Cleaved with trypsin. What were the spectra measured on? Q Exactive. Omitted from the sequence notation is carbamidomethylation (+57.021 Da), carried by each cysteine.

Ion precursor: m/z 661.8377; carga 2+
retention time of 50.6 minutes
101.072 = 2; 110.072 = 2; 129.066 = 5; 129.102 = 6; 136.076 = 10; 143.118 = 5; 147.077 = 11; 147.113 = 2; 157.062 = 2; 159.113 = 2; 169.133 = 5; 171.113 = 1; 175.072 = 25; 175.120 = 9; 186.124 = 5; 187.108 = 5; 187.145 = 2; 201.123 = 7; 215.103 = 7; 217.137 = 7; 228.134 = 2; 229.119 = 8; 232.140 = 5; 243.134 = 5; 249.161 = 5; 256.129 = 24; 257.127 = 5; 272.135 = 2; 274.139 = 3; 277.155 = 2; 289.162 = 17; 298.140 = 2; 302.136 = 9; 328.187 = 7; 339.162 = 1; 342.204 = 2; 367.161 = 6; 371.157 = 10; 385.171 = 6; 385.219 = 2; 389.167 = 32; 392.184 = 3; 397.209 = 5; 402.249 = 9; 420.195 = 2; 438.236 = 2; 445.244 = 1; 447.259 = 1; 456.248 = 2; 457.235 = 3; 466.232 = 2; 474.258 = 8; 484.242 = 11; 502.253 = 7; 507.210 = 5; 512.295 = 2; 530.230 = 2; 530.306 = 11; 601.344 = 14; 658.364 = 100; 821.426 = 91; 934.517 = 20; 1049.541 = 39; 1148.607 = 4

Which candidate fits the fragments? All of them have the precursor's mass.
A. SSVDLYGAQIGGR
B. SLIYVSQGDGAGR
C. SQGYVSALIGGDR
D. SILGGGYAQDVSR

A. Matched b and y fragment ions: 15 for A, 3 for B, 1 for C and 2 for D.

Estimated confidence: 0.99
Assignments: 175.120 [y1], 232.140 [y2], 289.162 [y3], 402.249 [y4], 530.306 [y5], 601.344 [y6], 658.364 [y7], 821.426 [y8], 934.517 [y9], 1049.541 [y10], 1148.607 [y11], 175.072 [b2], 274.139 [b3], 389.167 [b4], 502.253 [b5], 272.135 [y3-NH3], 385.219 [y4-NH3], 157.062 [b2-H2O], 256.129 [b3-H2O], 371.157 [b4-H2O], 484.242 [b5-H2O], 147.077 [a2], 474.258 [a5], 129.066 [int GA], 143.118 [int IG-CO], 159.113 [int SV-CO], 171.113 [int IG], 187.108 [int SV], 201.123 [int DL-CO], 215.103 [int VD], 228.134 [int IGG], 229.119 [int DL], 249.161 [int LY-CO], 257.127 [int GAQ], 277.155 [int LY], 302.136 [int SVD], 328.187 [int VDL], 392.184 [int DLY], 101.072 [Q immonium], 136.076 [Y immonium]